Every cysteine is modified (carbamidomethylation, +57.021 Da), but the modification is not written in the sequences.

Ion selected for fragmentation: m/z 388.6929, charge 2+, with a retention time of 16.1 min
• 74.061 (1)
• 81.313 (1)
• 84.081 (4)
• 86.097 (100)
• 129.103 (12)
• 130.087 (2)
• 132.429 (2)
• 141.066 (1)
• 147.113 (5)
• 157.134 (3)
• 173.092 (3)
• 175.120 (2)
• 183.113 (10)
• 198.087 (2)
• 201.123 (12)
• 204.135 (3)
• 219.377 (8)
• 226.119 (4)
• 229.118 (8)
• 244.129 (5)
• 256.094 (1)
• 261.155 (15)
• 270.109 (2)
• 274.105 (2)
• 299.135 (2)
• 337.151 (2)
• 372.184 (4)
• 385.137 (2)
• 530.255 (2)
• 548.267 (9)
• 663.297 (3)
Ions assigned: y1 +K 147.11, y2 +N 261.16, y5 +GTE 548.27, y6 +D 663.30, b2 +LD 229.12, y1-H2O 129.10, y1-NH3 130.09, y2-NH3 244.13, y3-H2O 372.18, y5-H2O 530.26, a2 201.12, internal-DGT-H2O 256.09, internal-DGT 274.11, imm T 74.06, imm K-NH3 84.08, imm L/I 86.10
Match: LDGTENK
Probability correct: 0.95
Modified residues: none; Chemical formula: C31H53N9O14; Monoisotopic mass: 775.3712 Da; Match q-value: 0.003; Protein: Enolase (Eno, P15007); Order not fixed by the main ion series: G3-E5

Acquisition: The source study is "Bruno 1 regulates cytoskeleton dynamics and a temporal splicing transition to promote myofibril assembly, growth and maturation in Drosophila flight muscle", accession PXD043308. The specimen is from Drosophila melanogaster. Sample details: material: flight muscle. The protease here was trypsin. Peptides were fragmented with HCD and the spectra were recorded on Q Exactive HF.